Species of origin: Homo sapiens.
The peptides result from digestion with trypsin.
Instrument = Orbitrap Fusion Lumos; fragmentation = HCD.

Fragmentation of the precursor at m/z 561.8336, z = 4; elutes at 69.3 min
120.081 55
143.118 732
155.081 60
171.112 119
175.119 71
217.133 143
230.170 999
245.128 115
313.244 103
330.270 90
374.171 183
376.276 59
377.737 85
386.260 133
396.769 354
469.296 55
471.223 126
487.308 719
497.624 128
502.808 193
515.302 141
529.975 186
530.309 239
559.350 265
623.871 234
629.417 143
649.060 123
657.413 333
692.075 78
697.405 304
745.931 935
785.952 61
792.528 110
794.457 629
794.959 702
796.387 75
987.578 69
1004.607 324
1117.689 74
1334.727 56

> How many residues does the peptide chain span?
Length: 15 residues.

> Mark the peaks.
- y(1), 175.119
- y(4), 792.528
- y(4) 2+, 396.769
- y(6), 1004.607
- y(6) 2+, 502.808
- y(7), 1117.689
- y(7) 2+, 559.350
- y(8) 2+, 623.871
- y(9) 2+, 697.405
- y(10) 2+, 745.931
- y(10) 3+, 497.624
- y(11) 2+, 794.457
- y(11) 3+, 529.975
- y(12) 3+, 649.060
- y(13) 3+, 692.075
- b(2), 171.112
- b(4), 657.413
- b(5) 2+, 377.737
- y(6)-NH3, 987.578
- y(11)-NH3 2+, 785.952
- a(2), 143.118
- a(4), 629.417
- PF-CO internal, 217.133
- PF internal, 245.128
- PFE internal, 374.171
- EK(tmt)-H2O internal, 469.296
- PPFE internal, 471.223
- EK(tmt) internal, 487.308
- F immonium, 120.081
- whole tag, 230.170
- y(11) 3+ isotope, 530.309
- y(11) 2+ isotope, 794.959

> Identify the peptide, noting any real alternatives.
GIEK(tmt)PPFELPDFIK(tmt)R
Confidence: 99%

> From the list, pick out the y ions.
y1, y4, y6, y7, y8, y9, y10, y11, y12 and y13.

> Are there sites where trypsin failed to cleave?
1: after K14.

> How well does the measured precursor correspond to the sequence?
m/z calculated: 561.8344. Resulting error: -1.4 ppm.